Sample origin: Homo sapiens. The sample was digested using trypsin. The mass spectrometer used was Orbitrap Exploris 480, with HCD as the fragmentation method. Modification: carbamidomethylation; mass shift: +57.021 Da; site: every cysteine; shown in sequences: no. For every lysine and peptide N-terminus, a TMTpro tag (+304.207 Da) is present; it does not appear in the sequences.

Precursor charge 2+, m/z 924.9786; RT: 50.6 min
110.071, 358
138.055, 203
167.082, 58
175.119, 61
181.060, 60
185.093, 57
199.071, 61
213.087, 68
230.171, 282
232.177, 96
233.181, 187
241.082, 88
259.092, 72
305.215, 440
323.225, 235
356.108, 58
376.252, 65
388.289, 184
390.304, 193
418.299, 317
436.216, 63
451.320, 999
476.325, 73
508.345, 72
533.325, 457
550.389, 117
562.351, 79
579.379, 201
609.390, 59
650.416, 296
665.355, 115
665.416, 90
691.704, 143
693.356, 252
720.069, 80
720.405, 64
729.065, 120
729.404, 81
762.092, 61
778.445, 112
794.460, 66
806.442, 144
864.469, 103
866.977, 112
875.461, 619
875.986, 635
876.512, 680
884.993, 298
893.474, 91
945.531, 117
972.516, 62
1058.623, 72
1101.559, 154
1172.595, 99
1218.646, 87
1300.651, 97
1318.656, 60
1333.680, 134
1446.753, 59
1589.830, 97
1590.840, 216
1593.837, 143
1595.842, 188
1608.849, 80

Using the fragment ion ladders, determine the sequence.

The precursor appears at m/z 924.9786 with charge 2+; its neutral mass is 1847.943 Da.

In the y series, reading runs from the C-terminus and begins at water plus a proton (19.018):
y1 451.320: +432.302 = K(+304.21)
y2 579.379: +128.059 = Q
y3 650.416: +71.037 = A
y5 876.512: +226.096 = a gap that could be E + P
MH+ exceeds the last y ion by 972.44, corresponding to a gap, left open

b ladder (N-terminus first), start = proton (1.007):
b1 418.299: +417.292 = L/I with the terminal +304.21
b2 533.325: +115.026 = D
b3 693.356: +160.031 = C(+57.02)
b4 806.442: +113.086 = L/I

Between the cleavages of b 806.442 and y 876.512, by the precursor mass: 167.00 = S(+79.97)

So far the sequence reads LDCLS[Phospho]{226.096}AQK, with masses in place of the unread parts. I and L are not distinguished.

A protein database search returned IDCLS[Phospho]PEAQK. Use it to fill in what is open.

- PE: calculated 226.095, observed 226.096
Total: 1847.935 Da calculated, 1847.943 Da from the precursor.

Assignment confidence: 0.99
Matched peaks: y(1) (451.320); y(2) (579.379); y(3) (650.416); y(5) (876.512); b(1) (418.299); b(2) (533.325); b(3) (693.356); b(4) (806.442); y(2)-NH3 (562.351); y(6)-H3PO4 (945.531); y(7)-H3PO4 (1058.623); y(8)-H3PO4 (1218.646); y(9)-H3PO4 (1333.680); b(5)-H3PO4 (875.461); b(6)-H3PO4 (972.516); b(7)-H3PO4 (1101.559); b(8)-H3PO4 (1172.595); b(9)-H3PO4 (1300.651); a(1) (390.304); a(3) (665.355); a(4) (778.445); p-H3PO4(2+) (875.986); cleaved tag (305.215)